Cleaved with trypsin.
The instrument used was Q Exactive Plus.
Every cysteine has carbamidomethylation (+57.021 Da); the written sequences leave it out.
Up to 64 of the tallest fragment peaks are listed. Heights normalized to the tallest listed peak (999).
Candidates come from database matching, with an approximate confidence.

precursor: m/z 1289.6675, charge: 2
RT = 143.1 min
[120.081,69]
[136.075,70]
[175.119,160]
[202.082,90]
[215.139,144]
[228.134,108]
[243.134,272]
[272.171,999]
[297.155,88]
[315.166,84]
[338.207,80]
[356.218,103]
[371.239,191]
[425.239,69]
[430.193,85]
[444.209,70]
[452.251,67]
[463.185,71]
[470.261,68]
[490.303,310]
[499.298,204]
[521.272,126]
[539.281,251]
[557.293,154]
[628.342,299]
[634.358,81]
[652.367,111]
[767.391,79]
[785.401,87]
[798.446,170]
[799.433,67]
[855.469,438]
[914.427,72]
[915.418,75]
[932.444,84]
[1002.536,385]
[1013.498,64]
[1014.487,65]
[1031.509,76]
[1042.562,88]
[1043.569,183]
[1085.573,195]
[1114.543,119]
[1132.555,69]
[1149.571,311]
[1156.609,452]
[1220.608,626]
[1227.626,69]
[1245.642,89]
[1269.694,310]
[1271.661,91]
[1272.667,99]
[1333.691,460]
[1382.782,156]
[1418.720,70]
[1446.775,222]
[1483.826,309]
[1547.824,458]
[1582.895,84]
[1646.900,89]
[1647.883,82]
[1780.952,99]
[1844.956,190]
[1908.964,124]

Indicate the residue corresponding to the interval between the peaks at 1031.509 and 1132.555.
The spacing of 101.046 matches threonine (T), whose residue mass is 101.048.

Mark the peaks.
175.119,y(1)
272.171,y(2)
371.239,y(3)
499.298,y(4)
628.342,y(5)
798.446,y(7)
855.469,y(8)
1002.536,y(9)
1149.571,y(10)
1220.608,y(11)
1333.691,y(12)
1446.775,y(13)
1547.824,y(14)
1646.900,y(15)
1908.964,y(17)
243.134,b(2)
356.218,b(3)
470.261,b(4)
557.293,b(5)
785.401,b(7)
932.444,b(8)
1031.509,b(9)
1132.555,b(10)
1245.642,b(11)
1085.573,y(10)-CH4SO
1156.609,y(11)-CH4SO
1269.694,y(12)-CH4SO
1382.782,y(13)-CH4SO
1483.826,y(14)-CH4SO
1582.895,y(15)-CH4SO
1844.956,y(17)-CH4SO
338.207,b(3)-H2O
452.251,b(4)-H2O
539.281,b(5)-H2O
652.367,b(6)-H2O
767.391,b(7)-H2O
914.427,b(8)-H2O
915.418,b(8)-NH3
1013.498,b(9)-H2O
1014.487,b(9)-NH3
1114.543,b(10)-H2O
1227.626,b(11)-H2O
215.139,a(2)
202.082,int(NS)
228.134,int(IN)
297.155,int(INS-H2O)
315.166,int(INS)
430.193,int(NSID)
463.185,int(SIDM[+15.9949])
120.081,immonium F

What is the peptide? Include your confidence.
ELINSIDM[+15.9949]VTLLAM[+15.9949]FGGIEQVPR, very high, 99%

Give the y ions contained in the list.
y1, y2, y3, y4, y5, y7, y8, y9, y10, y11, y12, y13, y14, y15 and y17.

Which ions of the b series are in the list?
b2, b3, b4, b5, b7, b8, b9, b10 and b11.